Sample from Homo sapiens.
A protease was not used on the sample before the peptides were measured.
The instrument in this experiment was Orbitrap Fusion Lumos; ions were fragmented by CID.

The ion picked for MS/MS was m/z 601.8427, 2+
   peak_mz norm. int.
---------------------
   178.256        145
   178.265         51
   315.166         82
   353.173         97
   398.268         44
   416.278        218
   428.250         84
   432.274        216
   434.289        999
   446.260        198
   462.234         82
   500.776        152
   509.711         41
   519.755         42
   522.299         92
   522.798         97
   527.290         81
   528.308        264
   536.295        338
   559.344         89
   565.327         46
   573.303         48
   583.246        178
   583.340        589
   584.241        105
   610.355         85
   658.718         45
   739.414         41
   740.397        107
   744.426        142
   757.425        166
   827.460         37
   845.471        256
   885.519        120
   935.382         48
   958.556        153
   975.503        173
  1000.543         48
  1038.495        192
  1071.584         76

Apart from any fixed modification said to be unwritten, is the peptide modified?
Nope.

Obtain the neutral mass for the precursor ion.
In daltons, 1201.671, from (m/z − 1.00728) × 2.

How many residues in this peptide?
Its length is 11 residues.

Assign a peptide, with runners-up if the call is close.
  FPLTNAIKDAL (99%)

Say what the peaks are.
y4 at 446.260 | y5 at 559.344 | y7 at 744.426 | y8 at 845.471 | y9 at 958.556 | y10^2 at 528.308 | b5 at 573.303 | b7 at 757.425 | b8 at 885.519 | b9 at 1000.543 | b9^2 at 500.776 | b10 at 1071.584 | b10^2 at 536.295 | y4-18 at 428.250 | y8-18 at 827.460 | b7-18 at 739.414 | b7-17 at 740.397 | b10-18^2 at 527.290 | internal KDA at 315.166 | internal PLTNAI at 610.355

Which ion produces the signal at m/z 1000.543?
The signal at m/z 1000.543 is annotated b9: the first 9 residues (FPLTNAIKD), charge 1+.